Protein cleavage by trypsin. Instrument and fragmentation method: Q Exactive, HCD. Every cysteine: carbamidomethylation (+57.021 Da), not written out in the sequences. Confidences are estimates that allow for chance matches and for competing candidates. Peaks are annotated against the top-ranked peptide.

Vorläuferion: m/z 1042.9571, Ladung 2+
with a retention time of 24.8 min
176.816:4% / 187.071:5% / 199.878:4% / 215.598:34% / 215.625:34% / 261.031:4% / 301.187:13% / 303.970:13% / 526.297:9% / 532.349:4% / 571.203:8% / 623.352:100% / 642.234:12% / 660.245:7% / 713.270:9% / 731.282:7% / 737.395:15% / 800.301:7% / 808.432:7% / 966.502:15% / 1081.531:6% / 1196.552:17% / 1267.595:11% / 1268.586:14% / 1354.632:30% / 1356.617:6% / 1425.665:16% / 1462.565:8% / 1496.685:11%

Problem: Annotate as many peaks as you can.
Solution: 187.07 is int(EG); 301.19 is y(3); 526.30 is y(6); 571.20 is b(6)-H2O; 623.35 is y(7); 642.23 is b(7)-H2O; 660.25 is b(7); 713.27 is b(8)-H2O; 731.28 is b(8); 737.40 is y(8); 800.30 is b(9)-H2O; 808.43 is y(9); 966.50 is y(11); 1081.53 is y(12); 1196.55 is y(13); 1267.60 is y(14); 1354.63 is y(15); 1425.67 is y(16); 1462.57 is b(16); 1496.69 is y(17)

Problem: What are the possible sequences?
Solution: SEGEGEAASADDGTANPPGAGPK 0.99